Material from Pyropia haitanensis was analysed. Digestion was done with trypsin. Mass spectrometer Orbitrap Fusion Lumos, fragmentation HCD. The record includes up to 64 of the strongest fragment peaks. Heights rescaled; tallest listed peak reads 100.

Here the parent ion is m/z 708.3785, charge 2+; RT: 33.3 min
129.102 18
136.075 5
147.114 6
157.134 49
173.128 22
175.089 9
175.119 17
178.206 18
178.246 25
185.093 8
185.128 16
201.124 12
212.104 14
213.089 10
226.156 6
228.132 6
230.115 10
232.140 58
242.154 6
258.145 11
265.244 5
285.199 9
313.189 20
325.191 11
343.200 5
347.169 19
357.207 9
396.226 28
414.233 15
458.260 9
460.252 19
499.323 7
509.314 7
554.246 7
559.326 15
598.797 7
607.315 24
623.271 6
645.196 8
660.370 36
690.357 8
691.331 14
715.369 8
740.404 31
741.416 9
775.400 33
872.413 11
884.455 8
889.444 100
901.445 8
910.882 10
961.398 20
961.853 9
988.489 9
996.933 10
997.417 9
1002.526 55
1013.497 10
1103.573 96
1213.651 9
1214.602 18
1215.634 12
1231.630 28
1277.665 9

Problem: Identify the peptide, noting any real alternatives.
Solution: AIQTLNDTVLDGR
Probability: 99%
Other contenders: none in contention

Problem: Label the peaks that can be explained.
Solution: y8 = 889.444 | y10 = 1103.573 | y2 = 232.140 | y9 = 1002.526 | a2 = 157.134 | y6 = 660.370 | y7 = 775.400 | b4-H2O = 396.226 | y11 = 1231.630 | y11-H2O^2 = 607.315 | internal TV-CO = 173.128 | b3 = 313.189 | y4 = 460.252 | y3 = 347.169 | y11-NH3 = 1214.602 | y1 = 175.119 | b2 = 185.128 | b4 = 414.233 | y5 = 559.326 | internal QT-H2O = 212.104 | internal TV = 201.124 | y8-NH3 = 872.413 | internal QT = 230.115 | b5-H2O = 509.314 | internal IQT = 343.200

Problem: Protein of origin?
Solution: Uncharacterized protein (I4F81_004293, A0ACC3BUY1, Pyropia yezoensis), residues 120 to 132.

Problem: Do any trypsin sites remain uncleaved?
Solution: The peptide contains none.

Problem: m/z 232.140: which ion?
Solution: The identity of the m/z 232.140 peak is y2: the last 2 residues (GR), charge 1+.